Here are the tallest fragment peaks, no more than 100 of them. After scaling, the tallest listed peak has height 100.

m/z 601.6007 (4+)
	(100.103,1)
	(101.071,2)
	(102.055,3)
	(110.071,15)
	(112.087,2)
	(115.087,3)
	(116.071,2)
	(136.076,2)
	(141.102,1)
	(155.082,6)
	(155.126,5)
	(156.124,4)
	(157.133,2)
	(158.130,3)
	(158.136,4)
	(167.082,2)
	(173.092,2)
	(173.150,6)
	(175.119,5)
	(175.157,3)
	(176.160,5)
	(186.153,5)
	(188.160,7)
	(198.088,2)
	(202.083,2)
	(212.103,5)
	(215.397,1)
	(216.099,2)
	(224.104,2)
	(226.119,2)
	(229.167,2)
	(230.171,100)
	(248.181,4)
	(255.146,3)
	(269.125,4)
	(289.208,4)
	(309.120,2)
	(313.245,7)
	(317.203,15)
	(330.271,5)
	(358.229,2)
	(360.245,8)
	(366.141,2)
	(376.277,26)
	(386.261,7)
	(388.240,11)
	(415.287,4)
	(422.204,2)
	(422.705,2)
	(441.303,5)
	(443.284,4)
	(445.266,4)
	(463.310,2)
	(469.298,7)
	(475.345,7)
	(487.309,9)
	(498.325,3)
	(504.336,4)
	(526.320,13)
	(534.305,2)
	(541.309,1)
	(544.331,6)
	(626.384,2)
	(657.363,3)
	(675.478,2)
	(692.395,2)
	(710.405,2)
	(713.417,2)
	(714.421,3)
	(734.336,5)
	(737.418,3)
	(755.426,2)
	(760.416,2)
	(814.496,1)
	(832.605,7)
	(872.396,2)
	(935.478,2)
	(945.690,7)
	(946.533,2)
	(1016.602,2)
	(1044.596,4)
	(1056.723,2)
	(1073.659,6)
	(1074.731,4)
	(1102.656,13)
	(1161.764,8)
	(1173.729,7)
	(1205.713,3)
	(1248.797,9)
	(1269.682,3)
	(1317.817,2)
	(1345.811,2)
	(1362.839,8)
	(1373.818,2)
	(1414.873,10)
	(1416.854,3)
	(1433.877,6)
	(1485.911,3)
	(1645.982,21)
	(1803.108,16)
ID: EK(+229.16)GPNNTANSSEIK(+229.16)VK(+229.16)
Conf.: confident
Modifications: a TMT 6/10/11-plex tag on K2, a TMT 6/10/11-plex tag on K14 and a TMT 6/10/11-plex tag on K16
Chemical formula: C95[13C]12H182N25[15N]3O33
Calculated monoisotopic mass: 2402.3738 Da
Mass error: -0.0 ppm
Cleavages seen: 12 of 15
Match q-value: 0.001
Source protein: Zinc finger protein 800 (ZNF800, Q2TB10)
Protein positions: 394-409
Taxon: Homo sapiens
Residues the ladder does not order: E1-K2, P4-N5, N6-T7
Peak labels: {"102.055": "a1", "230.171": "intact tag", "269.125": "GPN internal", "376.277": "y1", "469.298": "b2-H2O", "475.345": "y2", "487.309": "b2", "526.320": "b3-H2O", "544.331": "b3", "626.384": "K(+229.16)GPN internal", "737.418": "b5-H2O", "755.426": "b5", "832.605": "y3", "945.690": "y4", "1056.723": "y5-H2O", "1074.731": "y5", "1161.764": "y6", "1248.797": "y7", "1345.811": "y8-NH3", "1362.839": "y8", "1416.854": "y9-NH3", "1433.877": "y9"}

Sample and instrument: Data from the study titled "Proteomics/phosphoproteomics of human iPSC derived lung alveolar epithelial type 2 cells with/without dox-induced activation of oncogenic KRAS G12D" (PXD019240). The sample was sourced from Homo sapiens. Conditions of this sample: strain: iPSC line with NKX2-1 GFP and SFTPC tdTomato reporters; material: iPSC-derived alveolar epithelial type 2 cells; genotype: doxycycline-inducible KRAS G12D in AAVS1; extract: whole proteome; tmt mix: doxycycline vs vehicle. Proteins were cut into peptides with trypsin. For these measurements the instrument was Q Exactive HF-X. The software merged each recognised isotope cluster into one peak at charge 1.